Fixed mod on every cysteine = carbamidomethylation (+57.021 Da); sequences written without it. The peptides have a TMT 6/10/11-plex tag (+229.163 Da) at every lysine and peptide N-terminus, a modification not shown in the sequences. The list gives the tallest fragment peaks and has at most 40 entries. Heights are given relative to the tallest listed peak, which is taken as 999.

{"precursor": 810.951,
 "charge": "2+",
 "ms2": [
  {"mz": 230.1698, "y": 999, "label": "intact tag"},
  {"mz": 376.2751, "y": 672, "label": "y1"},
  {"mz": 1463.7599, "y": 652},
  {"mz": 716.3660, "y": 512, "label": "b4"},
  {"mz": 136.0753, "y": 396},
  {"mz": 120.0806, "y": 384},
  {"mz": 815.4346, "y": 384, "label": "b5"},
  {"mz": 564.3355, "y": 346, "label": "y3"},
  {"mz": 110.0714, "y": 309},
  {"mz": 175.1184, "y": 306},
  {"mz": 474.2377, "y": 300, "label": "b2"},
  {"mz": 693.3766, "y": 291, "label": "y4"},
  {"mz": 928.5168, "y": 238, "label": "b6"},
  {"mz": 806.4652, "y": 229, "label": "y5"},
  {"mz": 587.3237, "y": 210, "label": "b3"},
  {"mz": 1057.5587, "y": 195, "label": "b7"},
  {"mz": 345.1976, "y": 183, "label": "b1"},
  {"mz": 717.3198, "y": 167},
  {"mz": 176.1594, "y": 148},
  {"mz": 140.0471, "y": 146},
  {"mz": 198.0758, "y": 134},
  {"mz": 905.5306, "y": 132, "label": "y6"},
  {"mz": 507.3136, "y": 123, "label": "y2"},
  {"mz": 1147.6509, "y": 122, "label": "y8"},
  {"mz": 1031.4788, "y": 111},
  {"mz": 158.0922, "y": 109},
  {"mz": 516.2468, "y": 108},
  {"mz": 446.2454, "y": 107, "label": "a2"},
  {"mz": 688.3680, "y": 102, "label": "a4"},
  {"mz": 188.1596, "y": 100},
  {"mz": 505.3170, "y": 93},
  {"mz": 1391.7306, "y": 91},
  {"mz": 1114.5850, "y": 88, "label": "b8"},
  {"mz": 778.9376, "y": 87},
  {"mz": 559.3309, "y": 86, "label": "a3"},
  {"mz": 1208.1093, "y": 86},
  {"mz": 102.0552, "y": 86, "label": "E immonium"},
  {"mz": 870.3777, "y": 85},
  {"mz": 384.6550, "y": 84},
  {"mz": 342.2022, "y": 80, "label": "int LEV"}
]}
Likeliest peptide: DELEVIEGMK - firm, 99%
Modified residues: only the fixed ones
Calculated monoisotopic mass: 1619.8846 Da
Explained intensity: 60%
Source protein: Heat shock protein 60 (NEMVEDRAFT_v1g178049, A7RHS7)
Precursor neutral mass: 1619.887 Da
Order not shown by the fragments: none

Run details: Source organism: Nematostella vectensis. Sample details: material: decellularized mesoglea (extracellular matrix). The protein sample was treated with trypsin for digestion. Instrument | Q Exactive.